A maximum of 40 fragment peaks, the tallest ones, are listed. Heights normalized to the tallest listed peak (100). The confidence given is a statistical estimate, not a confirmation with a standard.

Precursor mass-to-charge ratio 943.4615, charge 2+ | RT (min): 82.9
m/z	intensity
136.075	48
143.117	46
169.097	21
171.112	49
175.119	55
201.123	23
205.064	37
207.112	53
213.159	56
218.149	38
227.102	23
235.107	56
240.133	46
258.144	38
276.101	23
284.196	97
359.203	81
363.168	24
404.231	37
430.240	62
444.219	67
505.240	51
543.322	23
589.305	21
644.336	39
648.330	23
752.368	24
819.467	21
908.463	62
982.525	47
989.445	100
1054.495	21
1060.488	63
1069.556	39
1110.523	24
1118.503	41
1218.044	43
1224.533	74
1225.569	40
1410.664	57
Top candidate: GISFASVNSDGVYNAWAK (99%)
Calculated monoisotopic mass: 1884.9006 Da
Mass error: +4.1 ppm
Share of listed intensity explained: 31%
Protein match: Uncharacterized protein (PANT1444_LOCUS8826, A0A7S0HJ62)
Protein positions: 84-101
Stretches of unproven order: G1-I2, F4-A5, S6-N8, S9-D10, G11-V12, N14-A15, A17-K18
Peaks accounted for: 136.075: imm. Y; 143.117: a2; 171.112: b2; 201.123: y2-NH3; 218.149: y2; 240.133: b3-H2O; 258.144: b3; 404.231: y3; 589.305: y5; 644.336: b7-H2O; 752.368: y6; 908.463: y8; 1110.523: y10; 1410.664: y13

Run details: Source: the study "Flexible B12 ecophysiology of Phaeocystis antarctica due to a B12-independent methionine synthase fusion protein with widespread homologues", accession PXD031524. The sample comes from Phaeocystis antarctica. The peptides come from proteins digested with trypsin. The peptides were measured on Q Exactive.